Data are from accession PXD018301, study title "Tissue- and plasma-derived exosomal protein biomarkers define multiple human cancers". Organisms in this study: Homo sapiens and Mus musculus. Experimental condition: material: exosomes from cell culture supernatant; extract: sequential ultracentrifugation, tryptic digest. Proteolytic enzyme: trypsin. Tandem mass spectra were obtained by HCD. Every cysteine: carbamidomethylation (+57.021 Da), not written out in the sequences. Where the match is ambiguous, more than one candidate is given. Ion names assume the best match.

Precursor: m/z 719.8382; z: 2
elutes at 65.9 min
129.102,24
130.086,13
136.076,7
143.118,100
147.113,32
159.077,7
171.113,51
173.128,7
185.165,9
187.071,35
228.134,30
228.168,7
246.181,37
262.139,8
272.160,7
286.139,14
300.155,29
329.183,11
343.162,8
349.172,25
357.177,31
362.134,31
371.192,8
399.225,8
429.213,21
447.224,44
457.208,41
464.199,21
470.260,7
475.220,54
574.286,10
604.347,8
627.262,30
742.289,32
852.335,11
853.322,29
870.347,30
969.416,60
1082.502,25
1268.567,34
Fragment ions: 147.113 = y1; 262.139 = y2; 349.172 = y3; 464.199 = y4; 627.262 = y5; 742.289 = y6; 870.347 = y7; 969.416 = y8; 1082.502 = y9; 1268.567 = y11; 171.113 = b2; 228.134 = b3; 357.177 = b4; 470.260 = b5; 129.102 = y1-H2O; 130.086 = y1-NH3; 852.335 = y7-H2O; 853.322 = y7-NH3; 143.118 = a2; 329.183 = a4; 159.077 = internal GE-CO; 187.071 = internal GE; 286.139 = internal VGE; 300.155 = internal GEI; 343.162 = internal VQD; 399.225 = internal VGEI; 136.076 = Y immonium
Top candidate: AVGEIVQDYDSDK, probability 0.99
Molecular formula: C61H95N15O25; Monoisotopic mass: 1437.6624 Da; Precursor error: -0.4 ppm; Matched intensity: 72%; Measured neutral mass: 1437.662 Da; Residues whose order the peaks leave open: A1-V2